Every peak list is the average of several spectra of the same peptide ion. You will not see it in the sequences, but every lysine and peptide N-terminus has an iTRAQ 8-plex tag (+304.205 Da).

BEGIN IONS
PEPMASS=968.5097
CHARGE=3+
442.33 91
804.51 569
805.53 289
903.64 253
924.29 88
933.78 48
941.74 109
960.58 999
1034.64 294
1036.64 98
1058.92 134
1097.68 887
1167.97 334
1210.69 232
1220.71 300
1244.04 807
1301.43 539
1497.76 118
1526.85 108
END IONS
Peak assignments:
442.33  y4
804.51  y8
903.64  y9 +V
960.58  y10 +G
1097.68  y11 +H
1210.69  y12 +L
1497.76  y15 +SEA
1244.04  y23++
1034.64  b7
1220.71  b8 +W
1167.97  b18++
805.53  y8 iso1
Peptide call: LGVPAYEWWSEALHGVAYAGPGIR
Probability: 90%
Other contenders: none in contention
Calculated monoisotopic mass: 2902.5073 Da | Explained intensity: 82% | Source protein: Probable beta-D-xylosidase 7 (BXL7, Q9SGZ5) | Species: Arabidopsis thaliana

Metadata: The biological source of the sample is Arabidopsis thaliana. Tandem mass spectra were obtained by CID. Fragments were measured at unit resolution, so match them within 0.5 m/z.